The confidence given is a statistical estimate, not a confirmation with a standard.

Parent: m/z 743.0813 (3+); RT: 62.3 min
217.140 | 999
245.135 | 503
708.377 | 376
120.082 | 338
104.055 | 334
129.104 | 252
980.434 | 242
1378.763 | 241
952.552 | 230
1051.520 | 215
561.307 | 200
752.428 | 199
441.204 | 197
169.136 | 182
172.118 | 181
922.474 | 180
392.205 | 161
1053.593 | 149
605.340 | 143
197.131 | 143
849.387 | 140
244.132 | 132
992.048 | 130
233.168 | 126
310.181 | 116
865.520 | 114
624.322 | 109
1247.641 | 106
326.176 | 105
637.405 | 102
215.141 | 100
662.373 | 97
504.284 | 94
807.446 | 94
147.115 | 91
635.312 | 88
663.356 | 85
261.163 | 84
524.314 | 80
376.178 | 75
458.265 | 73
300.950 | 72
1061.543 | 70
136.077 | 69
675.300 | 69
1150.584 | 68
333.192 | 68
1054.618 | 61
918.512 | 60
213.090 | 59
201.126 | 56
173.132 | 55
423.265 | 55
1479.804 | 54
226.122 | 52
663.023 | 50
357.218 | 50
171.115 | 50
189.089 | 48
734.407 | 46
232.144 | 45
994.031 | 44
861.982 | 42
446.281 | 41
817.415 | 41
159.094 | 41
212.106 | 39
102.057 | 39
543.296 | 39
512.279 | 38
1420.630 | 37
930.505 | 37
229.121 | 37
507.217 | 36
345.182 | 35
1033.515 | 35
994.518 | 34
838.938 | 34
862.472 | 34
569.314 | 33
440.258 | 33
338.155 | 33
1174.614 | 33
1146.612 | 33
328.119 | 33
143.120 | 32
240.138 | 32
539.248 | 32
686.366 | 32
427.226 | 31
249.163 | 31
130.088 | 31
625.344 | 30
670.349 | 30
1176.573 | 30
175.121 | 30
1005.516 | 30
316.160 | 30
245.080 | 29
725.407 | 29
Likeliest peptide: MLFLDKTPDLTSLDLTLYK
Confidence: 0.99
Modifications: none
Molecular formula: C103H167N21O31S
Mass error: +16.3 ppm
Bonds covered: 15 of 18
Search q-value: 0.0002
Measured neutral mass: 2226.222 Da
Residues whose order the peaks leave open: M1-L2, D5-K6, P8-D9
Peak assignments:
* 104.055 = M immonium
* 120.082 = F immonium
* 129.104 = y1-H2O
* 130.088 = y1-NH3
* 136.077 = Y immonium
* 147.115 = y1
* 173.132 = internal SL-CO
* 189.089 = internal TS
* 197.131 = internal LT-H2O
* 201.126 = internal SL
* 213.090 = internal PD
* 215.141 = internal LT
* 217.140 = a2
* 229.121 = internal LD
* 233.168 = internal LF-CO
* 244.132 = internal DK
* 245.135 = b2
* 261.163 = internal LF
* 310.181 = y2
* 326.176 = internal PDL
* 345.182 = internal DKT
* 357.218 = internal LDK
* 392.205 = b3
* 423.265 = y3
* 427.226 = internal TPDL
* 458.265 = internal LDKT
* 504.284 = internal FLDK
* 524.314 = y4
* 637.405 = y5
* 752.428 = y6
* 861.982 = y15^2+
* 865.520 = y7
* 918.512 = y16^2+
* 952.552 = y8
* 992.048 = y17^2+
* 1053.593 = y9
* 1061.543 = b9
* 1378.763 = y12
* 1479.804 = y13

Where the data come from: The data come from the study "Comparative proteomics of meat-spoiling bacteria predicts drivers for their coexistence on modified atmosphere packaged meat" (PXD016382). Digestion of the proteins employed trypsin. Spectra from Q Exactive HF-X, fragmentation method HCD.